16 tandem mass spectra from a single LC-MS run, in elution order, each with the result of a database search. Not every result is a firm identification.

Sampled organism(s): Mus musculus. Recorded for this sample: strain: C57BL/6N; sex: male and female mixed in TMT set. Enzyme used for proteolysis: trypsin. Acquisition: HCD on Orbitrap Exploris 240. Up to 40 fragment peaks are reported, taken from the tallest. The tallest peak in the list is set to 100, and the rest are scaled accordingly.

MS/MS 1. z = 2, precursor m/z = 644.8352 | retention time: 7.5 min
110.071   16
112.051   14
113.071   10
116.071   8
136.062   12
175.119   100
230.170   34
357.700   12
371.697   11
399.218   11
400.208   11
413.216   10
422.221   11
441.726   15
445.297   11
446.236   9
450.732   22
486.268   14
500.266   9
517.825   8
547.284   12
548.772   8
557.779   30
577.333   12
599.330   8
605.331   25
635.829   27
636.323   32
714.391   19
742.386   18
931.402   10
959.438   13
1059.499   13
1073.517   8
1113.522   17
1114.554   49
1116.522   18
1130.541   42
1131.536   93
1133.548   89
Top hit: K(tmt)SC(cam)HTGVDR (prob. 0.65); (tmt)-KSC(cam)HTGVDR (prob. 0.30)
The doubt is over which residue is modified.
Measured neutral mass: 1287.656 Da
Labelled peaks for the leading candidate: 110.07 [imm. H], 175.12 [y1+], 230.17 [tag ion], 371.70 [b4++], 413.22 [b5-H2O++], 422.22 [b5++], 441.73 [b6-H2O++], 445.30 [b2+], 446.24 [y4+], 450.73 [b6++], 500.27 [b7++], 547.28 [y5+], 548.77 [b8-H2O++], 557.78 [b8++], 577.33 [a3+], 605.33 [b3+], 635.83 [prec-H2O++], 636.32 [prec-NH3++], 714.39 [a4+], 742.39 [b4+], 931.40 [y8+], 1114.55 [b8+]

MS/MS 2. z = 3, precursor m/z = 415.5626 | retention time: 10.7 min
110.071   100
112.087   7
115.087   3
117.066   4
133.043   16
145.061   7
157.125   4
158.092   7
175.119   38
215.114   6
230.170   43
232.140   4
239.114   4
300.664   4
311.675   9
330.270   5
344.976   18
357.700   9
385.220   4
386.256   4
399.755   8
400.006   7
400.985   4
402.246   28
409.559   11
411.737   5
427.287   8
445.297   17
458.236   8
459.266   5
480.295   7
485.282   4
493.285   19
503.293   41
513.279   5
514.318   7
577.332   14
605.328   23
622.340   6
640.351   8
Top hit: K(tmt)SC(cam)HTGLGR (prob. 0.80); (tmt)-KSC(cam)HTGLGR (prob. 0.15)
The doubt is over which residue is modified.
Measured neutral mass: 1243.666 Da
Labelled peaks for the leading candidate: 110.07 [imm. H], 112.09 [imm. R-NH3], 133.04 [imm. C(cam)], 158.09 [y1-NH3+], 175.12 [y1+], 215.11 [y2-NH3+], 230.17 [tag ion], 232.14 [y2+], 239.11 [internal-HT], 311.68 [y6-H2O++], 330.27 [a1+], 385.22 [y4-NH3+], 402.25 [y4+], 409.56 [prec-H2O+++], 427.29 [b2-H2O+], 445.30 [b2+], 485.28 [y5-H2O+], 503.29 [y5+], 577.33 [a3+], 605.33 [b3+], 622.34 [y6-H2O+], 640.35 [y6+]

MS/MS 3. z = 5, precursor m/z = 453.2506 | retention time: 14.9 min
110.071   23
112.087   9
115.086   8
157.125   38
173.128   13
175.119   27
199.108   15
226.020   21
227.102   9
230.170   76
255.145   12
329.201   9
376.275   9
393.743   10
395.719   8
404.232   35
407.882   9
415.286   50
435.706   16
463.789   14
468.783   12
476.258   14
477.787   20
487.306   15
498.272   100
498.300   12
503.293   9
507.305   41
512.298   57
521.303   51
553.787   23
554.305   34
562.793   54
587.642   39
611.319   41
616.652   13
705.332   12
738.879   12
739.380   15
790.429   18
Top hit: K(tmt)GSGARPASPESTPRPGQPR (prob. 0.98)
Source protein: Perilipin-1 (Plin1, Q8CGN5)
Measured neutral mass: 2261.217 Da
Residues the ladder does not order: K1-G2, G4-R6, P7-A8, S12-T13, P14-R15, P16-P19
Labelled peaks: 112.09 [imm. R-NH3], 175.12 [y1+], 199.11 [internal-TP], 227.10 [internal-PE], 230.17 [tag ion], 255.15 [y2-NH3+], 393.74 [b6++], 395.72 [y7-NH3++], 404.23 [y7++], 407.88 [y11+++], 415.29 [b2+], 468.78 [b8-H2O++], 477.79 [b8++], 498.27 [y9++], 512.30 [b9-H2O++], 521.30 [b9++], 553.79 [y10-H2O++], 554.31 [y5+], 562.79 [y10++], 587.64 [y17+++], 611.32 [y11++], 616.65 [y18+++], 738.88 [y14++], 739.38 [y14++ isotope], 790.43 [y7-NH3+]

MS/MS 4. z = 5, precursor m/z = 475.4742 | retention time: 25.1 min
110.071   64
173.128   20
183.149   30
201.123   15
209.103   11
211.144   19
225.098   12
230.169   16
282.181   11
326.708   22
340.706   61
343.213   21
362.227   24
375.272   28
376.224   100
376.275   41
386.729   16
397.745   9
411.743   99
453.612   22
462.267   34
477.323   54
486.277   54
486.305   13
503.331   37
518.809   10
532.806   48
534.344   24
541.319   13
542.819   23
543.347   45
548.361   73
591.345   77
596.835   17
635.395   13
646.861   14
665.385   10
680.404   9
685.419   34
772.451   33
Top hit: K(tmt)GQHAAEIQPLAQSHATK(tmt) (prob. 0.70); (tmt)-KGQHAAEIQPLAQSHATK(tmt) (prob. 0.25)
The doubt is over which residue is modified.
Source protein: Myoglobin (Mb, P04247)
Measured neutral mass: 2372.335 Da
Labelled peaks for the leading candidate: 110.07 [imm. H], 183.15 [internal-PL-CO], 209.10 [internal-HA], 211.14 [internal-PL], 225.10 [internal-SH], 230.17 [tag ion], 282.18 [internal-PLA], 340.71 [b4++], 343.21 [y4++], 376.22 [b5++], 376.28 [y1+], 386.73 [y5++], 411.74 [b6++], 477.32 [y2+], 486.28 [y7++], 532.81 [b8++], 542.82 [y8++], 543.35 [b3+], 548.36 [y3+], 591.35 [y9++], 596.84 [b9++], 646.86 [y10-NH3++], 680.40 [b4+], 685.42 [y4+], 772.45 [y5+]

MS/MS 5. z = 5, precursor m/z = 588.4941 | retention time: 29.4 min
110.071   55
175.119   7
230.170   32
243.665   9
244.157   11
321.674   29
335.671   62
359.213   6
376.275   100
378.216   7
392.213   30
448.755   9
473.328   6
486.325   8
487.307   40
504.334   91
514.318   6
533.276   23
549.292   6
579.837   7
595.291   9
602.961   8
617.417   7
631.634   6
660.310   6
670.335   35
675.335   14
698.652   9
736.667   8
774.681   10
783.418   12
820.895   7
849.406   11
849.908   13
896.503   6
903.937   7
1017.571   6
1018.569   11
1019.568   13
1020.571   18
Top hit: (tmt)-ESSHLLGGSHDYQGHGSN(deam)GGNIQK(tmt) (prob. 0.80); (tmt)-ESSHLLGGSHDYQGHGSNGGN(deam)IQK(tmt) (prob. 0.10)
The doubt is over which residue is modified.
Source protein: Dermokine (Dmkn, E9Q2P1)
Measured neutral mass: 2937.434 Da
Labelled peaks for the leading candidate: 110.07 [imm. H], 230.17 [tag ion], 244.16 [y2-NH3++], 335.67 [b4++], 359.21 [b1+], 376.28 [y1+], 392.21 [b5++], 448.76 [b6++], 486.33 [y2-H2O+], 487.31 [y2-NH3+], 504.33 [y2+], 533.28 [b3+], 549.29 [b9++], 617.42 [y3+], 660.31 [b17+++], 670.34 [b4+], 675.34 [b11++], 698.65 [b18+++], 736.67 [b20+++], 774.68 [b21+++], 783.42 [b5+], 820.90 [b13++], 849.41 [b14++], 849.91 [b14++ isotope], 896.50 [b6+]

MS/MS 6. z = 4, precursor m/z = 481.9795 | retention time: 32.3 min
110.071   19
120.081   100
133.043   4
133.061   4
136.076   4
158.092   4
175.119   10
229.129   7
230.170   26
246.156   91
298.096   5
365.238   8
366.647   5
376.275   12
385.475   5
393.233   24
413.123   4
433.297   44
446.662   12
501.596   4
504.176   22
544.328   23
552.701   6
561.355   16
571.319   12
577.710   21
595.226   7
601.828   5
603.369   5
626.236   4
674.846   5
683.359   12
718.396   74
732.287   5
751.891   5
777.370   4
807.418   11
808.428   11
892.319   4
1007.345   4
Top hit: FDC(cam)HYC(cam)RDPLQGK(tmt) (prob. 0.99)
Source protein: Four and a half LIM domains protein 1 (Fhl1, P97447)
Measured neutral mass: 1923.889 Da
Residues the ladder does not order: F1-C3, C6-D8
Labelled peaks: 110.07 [imm. H], 120.08 [imm. F], 133.04 [imm. C(cam)], 136.08 [imm. Y], 230.17 [tag ion], 298.10 [internal-C(cam)H], 376.28 [y1+], 385.48 [b8+++], 413.12 [internal-DC(cam)H], 433.30 [y2+], 501.60 [y10+++], 544.33 [y3-NH3+], 561.36 [y3+], 577.71 [b8++], 595.23 [internal-YC(cam)RD], 601.83 [y8++], 626.24 [b9++], 674.85 [y9-NH3++], 683.36 [y9++], 751.89 [y10++]

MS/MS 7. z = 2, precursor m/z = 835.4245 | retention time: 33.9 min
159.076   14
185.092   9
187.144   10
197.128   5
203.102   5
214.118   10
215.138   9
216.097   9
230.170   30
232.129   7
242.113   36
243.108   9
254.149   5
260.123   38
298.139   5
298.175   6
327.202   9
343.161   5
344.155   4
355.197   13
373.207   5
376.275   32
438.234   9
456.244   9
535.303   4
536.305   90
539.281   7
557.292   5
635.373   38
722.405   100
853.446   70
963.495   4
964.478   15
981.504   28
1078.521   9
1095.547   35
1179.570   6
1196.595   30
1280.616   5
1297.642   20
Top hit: TGTLTTNQMSVC(cam)K(tmt) (prob. 0.99)
Source protein: Sarcoplasmic/endoplasmic reticulum calcium ATPase 1 (Atp2a1, Q8R429)
Measured neutral mass: 1668.834 Da
Residues the ladder does not order: T1-G2
Labelled peaks: 159.08 [b2+], 185.09 [internal-TT-H2O], 187.14 [internal-TL-CO], 197.13 [internal-TL-H2O], 203.10 [internal-TT], 215.14 [internal-TL], 216.10 [internal-TN], 230.17 [tag ion], 232.13 [a3+], 242.11 [b3-H2O+], 243.11 [internal-NQ], 260.12 [b3+], 344.16 [internal-TNQ], 355.20 [b4-H2O+], 373.21 [b4+], 376.28 [y1+], 456.24 [b5-H2O+], 536.31 [y2+], 557.29 [b6-H2O+], 635.37 [y3+], 722.41 [y4+], 853.45 [y5+], 963.50 [y6-H2O+], 964.48 [y6-NH3+], 981.50 [y6+], 1078.52 [y7-NH3+], 1095.55 [y7+], 1179.57 [y8-NH3+], 1196.60 [y8+], 1280.62 [y9-NH3+], 1297.64 [y9+]

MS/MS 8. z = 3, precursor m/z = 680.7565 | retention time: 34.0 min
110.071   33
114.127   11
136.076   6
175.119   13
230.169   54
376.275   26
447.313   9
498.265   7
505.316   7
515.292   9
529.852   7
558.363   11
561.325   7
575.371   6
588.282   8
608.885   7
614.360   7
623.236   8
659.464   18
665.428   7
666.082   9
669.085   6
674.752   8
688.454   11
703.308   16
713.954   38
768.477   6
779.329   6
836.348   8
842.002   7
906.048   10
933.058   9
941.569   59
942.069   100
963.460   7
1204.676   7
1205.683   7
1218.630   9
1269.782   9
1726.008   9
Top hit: VGTTRVPLTGPVK(tmt)EK(tmt) (prob. 0.99)
Source protein: Sarcoplasmic/endoplasmic reticulum calcium ATPase 1 (Atp2a1, Q8R429)
Measured neutral mass: 2039.248 Da
Residues the ladder does not order: V1-R5, P11-K13
Labelled peaks: 230.17 [tag ion], 376.28 [y1+], 498.27 [b5-NH3+], 505.32 [y2+], 515.29 [b5+], 529.85 [y5++], 558.36 [y6++], 608.89 [y7++], 614.36 [b6+], 665.43 [y8++], 674.75 [prec-H2O+++], 713.95 [y9++], 768.48 [b13++]

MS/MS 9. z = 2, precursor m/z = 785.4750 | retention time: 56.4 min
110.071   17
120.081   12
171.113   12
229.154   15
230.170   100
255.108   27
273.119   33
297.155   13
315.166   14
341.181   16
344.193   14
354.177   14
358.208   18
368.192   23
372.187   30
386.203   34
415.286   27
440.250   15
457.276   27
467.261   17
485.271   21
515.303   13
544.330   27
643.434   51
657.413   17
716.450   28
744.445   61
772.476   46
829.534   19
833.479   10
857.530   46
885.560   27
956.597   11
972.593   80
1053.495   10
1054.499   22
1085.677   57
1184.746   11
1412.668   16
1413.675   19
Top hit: LGGSAVISLEGK(tmt)PL (prob. 0.99)
Source protein: Cofilin-1 (Cfl1, P18760)
Measured neutral mass: 1568.935 Da
Residues the ladder does not order: L1-G2, G3-S4, G11-K12, P13-L14
Labelled peaks: 171.11 [b2+], 229.15 [y2+], 230.17 [tag ion], 273.12 [internal-GGSA], 297.16 [b4-H2O+], 315.17 [b4+], 358.21 [a5+], 368.19 [b5-H2O+], 386.20 [b5+], 457.28 [a6+], 467.26 [b6-H2O+], 485.27 [b6+], 544.33 [internal-EGK(tmt)], 643.43 [y4+], 657.41 [internal-LEGK(tmt)], 772.48 [y5+], 885.56 [y6+], 972.59 [y7+], 1085.68 [y8+], 1184.75 [y9+]

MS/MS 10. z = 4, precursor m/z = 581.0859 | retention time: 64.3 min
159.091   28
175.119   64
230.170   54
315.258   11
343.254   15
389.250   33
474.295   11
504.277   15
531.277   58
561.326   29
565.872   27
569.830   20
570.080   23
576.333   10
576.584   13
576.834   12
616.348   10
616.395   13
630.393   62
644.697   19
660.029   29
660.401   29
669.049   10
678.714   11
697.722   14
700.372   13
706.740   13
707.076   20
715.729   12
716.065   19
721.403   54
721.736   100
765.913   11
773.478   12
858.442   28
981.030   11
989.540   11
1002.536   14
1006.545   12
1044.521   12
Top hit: (tmt)-IMSVIK(tmt)EWGTGRDTLR with an M+1 precursor (prob. 0.99)
Source protein: Sarcoplasmic/endoplasmic reticulum calcium ATPase 1 (Atp2a1, Q8R429)
Measured neutral mass: 2320.314 Da (M+1 peak)
Residues the ladder does not order: V4-I5, W8-R12, T14-L15
Labelled peaks: 159.09 [imm. W], 175.12 [y1+], 230.17 [tag ion], 315.26 [a1+], 343.25 [b1+], 389.25 [y3+], 474.30 [b2+], 504.28 [y4+], 531.28 [y9++], 561.33 [b3+], 565.87 [b6++], 576.33 [prec-H2O++++], 576.58 [prec-NH3++++], 576.83 [prec-NH3++++ isotope], 616.35 [y14+++], 630.39 [b7++], 644.70 [b13+++], 660.03 [y15+++], 700.37 [y6-NH3+], 765.91 [y11-NH3++], 773.48 [b5+], 858.44 [y8-NH3+], 981.03 [y15-NH3++], 989.54 [y15++], 1044.52 [y9-NH3+]

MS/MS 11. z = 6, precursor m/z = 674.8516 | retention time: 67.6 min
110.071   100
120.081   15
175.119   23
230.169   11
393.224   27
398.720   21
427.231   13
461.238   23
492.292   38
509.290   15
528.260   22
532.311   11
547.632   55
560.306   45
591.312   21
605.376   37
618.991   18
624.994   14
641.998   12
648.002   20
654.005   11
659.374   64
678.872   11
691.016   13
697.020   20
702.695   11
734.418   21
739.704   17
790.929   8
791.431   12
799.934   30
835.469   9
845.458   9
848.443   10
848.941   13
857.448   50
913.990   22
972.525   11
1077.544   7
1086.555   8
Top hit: (tmt)-AC(cam)VVHGSDLK(tmt)DMTSEQLDEILRDHTEIVFAR with an M+1 precursor (prob. 0.98)
Source protein: Sodium/potassium-transporting ATPase subunit alpha-2 (Atp1a2, Q6PIE5)
Measured neutral mass: 4043.066 Da (M+1 peak)
Residues the ladder does not order: A1-C2, S7-D8, L9-K10, E19-I20, L21-D23, F29-A30
Labelled peaks: 110.07 [imm. H], 120.08 [imm. F], 175.12 [y1+], 230.17 [tag ion], 393.22 [y3+], 398.72 [b5++], 427.23 [b6++], 461.24 [b2+], 492.29 [y4+], 509.29 [b10+++], 528.26 [b8++], 532.31 [a3+], 547.63 [b11+++], 560.31 [b3+], 591.31 [b12+++], 605.38 [y5+], 624.99 [b13+++], 654.01 [b14+++], 659.37 [b4+], 678.87 [y11++], 697.02 [b15+++], 734.42 [y6+], 739.70 [b16+++], 790.93 [y13-H2O++], 791.43 [y13-H2O++ isotope], 799.93 [y13++], 835.47 [y7+], 848.44 [y14-H2O++], 848.94 [y14-NH3++], 857.45 [y14++], 913.99 [y15++], 972.53 [y8+], 1077.54 [y18-NH3++]

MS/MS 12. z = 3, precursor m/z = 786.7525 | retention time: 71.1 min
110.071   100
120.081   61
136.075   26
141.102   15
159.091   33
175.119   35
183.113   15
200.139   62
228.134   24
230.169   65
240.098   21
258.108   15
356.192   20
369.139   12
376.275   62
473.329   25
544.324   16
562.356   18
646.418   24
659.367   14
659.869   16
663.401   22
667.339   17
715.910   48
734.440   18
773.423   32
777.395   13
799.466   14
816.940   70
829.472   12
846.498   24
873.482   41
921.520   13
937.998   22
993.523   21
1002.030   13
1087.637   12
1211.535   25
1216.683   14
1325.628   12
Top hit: NLQQEISDLTEQIAEGGK(tmt)R (prob. 0.99)
Measured neutral mass: 2357.236 Da
Residues the ladder does not order: N1-L2, Q12-I13, A14-E15, G16-K18
Labelled peaks: 175.12 [y1+], 200.14 [a2+], 228.13 [b2+], 230.17 [tag ion], 240.10 [internal-QE-H2O], 258.11 [internal-QE], 356.19 [b3+], 544.32 [y8++], 646.42 [y4+], 659.37 [y10++], 659.87 [y10++ isotope], 715.91 [y11++], 773.42 [y12++], 816.94 [y13++], 829.47 [y6-NH3+], 846.50 [y6+], 873.48 [y14++], 938.00 [y15++], 993.52 [y16-NH3++], 1002.03 [y16++], 1087.64 [y8+], 1216.68 [y9+]

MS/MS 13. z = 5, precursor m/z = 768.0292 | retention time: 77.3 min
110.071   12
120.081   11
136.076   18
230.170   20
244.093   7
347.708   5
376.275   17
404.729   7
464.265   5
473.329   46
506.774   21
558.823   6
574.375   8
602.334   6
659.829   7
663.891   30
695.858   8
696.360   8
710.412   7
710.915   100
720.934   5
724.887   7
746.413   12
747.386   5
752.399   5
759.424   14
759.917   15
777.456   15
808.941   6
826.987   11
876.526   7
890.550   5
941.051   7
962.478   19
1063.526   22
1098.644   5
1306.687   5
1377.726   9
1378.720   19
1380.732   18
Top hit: (tmt)-ETWTTNINEIQPSVLQVVNLPIVERPVC(cam)K(tmt) with an M+1 precursor (prob. 0.85)
Source protein: Prothrombin (F2, P19221)
Measured neutral mass: 3835.110 Da (M+1 peak)
Residues the ladder does not order: E1-T4, T5-N6, I7-Q16, N19-L20, P21-I22, V23-C28
Labelled peaks: 230.17 [tag ion], 376.28 [y1+], 558.82 [y7++], 663.89 [y9++], 747.39 [b4+], 777.46 [y11++], 826.99 [y12++], 876.53 [y13++], 962.48 [b6+]

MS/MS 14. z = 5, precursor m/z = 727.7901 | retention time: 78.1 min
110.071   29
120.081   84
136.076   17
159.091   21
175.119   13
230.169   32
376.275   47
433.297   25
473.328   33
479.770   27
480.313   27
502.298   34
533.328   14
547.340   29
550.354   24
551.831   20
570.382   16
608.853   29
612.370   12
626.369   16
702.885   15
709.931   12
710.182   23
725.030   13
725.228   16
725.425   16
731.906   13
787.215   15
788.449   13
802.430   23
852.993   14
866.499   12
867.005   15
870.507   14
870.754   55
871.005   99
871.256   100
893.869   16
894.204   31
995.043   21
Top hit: unassigned
Measured neutral mass: 3633.914 Da

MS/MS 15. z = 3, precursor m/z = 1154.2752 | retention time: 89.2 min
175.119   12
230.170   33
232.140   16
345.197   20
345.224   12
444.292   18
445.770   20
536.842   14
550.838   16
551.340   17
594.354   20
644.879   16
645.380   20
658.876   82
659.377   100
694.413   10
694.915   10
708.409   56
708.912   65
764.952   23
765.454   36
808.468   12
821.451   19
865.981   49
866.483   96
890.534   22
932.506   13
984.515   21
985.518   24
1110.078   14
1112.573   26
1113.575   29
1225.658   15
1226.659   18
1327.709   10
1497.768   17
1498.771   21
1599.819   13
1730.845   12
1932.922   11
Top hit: (tmt)-DSTK(tmt)PISEVLSDMTGNTIQYTFEVIGR with an M+1 precursor (prob. 0.85)
Source protein: All-trans-retinol dehydrogenase [NAD(+)] ADH7 (Adh7, Q64437)
Measured neutral mass: 3459.804 Da (M+1 peak)
Residues the ladder does not order: S2-K4, P5-I6, M13-T14, G15-T17, T21-E23
Labelled peaks: 175.12 [y1+], 230.17 [tag ion], 232.14 [y2+], 345.20 [b1+], 345.22 [y3+], 444.29 [y4+], 445.77 [b4++], 550.84 [b6++], 551.34 [b6++ isotope], 594.35 [b7++], 658.88 [b8++], 659.38 [b8++ isotope], 708.41 [b9++], 708.91 [b9++ isotope], 764.95 [b10++], 765.45 [b10++ isotope], 808.47 [b11++], 821.45 [y7+], 865.98 [b12++], 866.48 [b12++ isotope], 890.53 [b4+], 984.52 [y8+], 985.52 [y8+ isotope], 1112.57 [y9+], 1113.58 [y9+ isotope], 1225.66 [y10+], 1226.66 [y10+ isotope], 1497.77 [y13+], 1498.77 [y13+ isotope]

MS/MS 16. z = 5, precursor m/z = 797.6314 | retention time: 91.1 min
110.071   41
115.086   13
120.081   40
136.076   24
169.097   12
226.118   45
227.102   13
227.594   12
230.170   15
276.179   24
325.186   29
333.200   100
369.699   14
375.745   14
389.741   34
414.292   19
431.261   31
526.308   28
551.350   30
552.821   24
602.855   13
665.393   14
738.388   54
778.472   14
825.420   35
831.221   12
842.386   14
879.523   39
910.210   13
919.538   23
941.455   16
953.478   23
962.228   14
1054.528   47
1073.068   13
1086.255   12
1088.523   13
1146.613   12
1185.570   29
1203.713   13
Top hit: (tmt)-ALHNLTPQVPEYIAMHVFPALLLMTQSPDLHTR with an M+1 precursor (prob. 0.90)
Source protein: Tubulin-specific chaperone D (Tbcd, Q8BYA0)
Measured neutral mass: 3983.121 Da (M+1 peak)
Residues the ladder does not order: A1-L2, P7-Q8, P10-L23, P28-D29, L30-R33
Labelled peaks: 110.07 [imm. H], 120.08 [imm. F], 136.08 [imm. Y], 169.10 [internal-PA], 226.12 [internal-PQ], 227.10 [internal-PE], 230.17 [tag ion], 276.18 [b3++], 325.19 [internal-PQV], 333.20 [b4++], 369.70 [y6++], 389.74 [b5++], 414.29 [b2+], 431.26 [b6-H2O++], 526.31 [y4+], 551.35 [b3+], 552.82 [b8++], 665.39 [b4+], 738.39 [y6+], 778.47 [b5+], 825.42 [y7+], 879.52 [b6+], 953.48 [y8+], 1054.53 [y9+], 1185.57 [y10+], 1203.71 [b9+]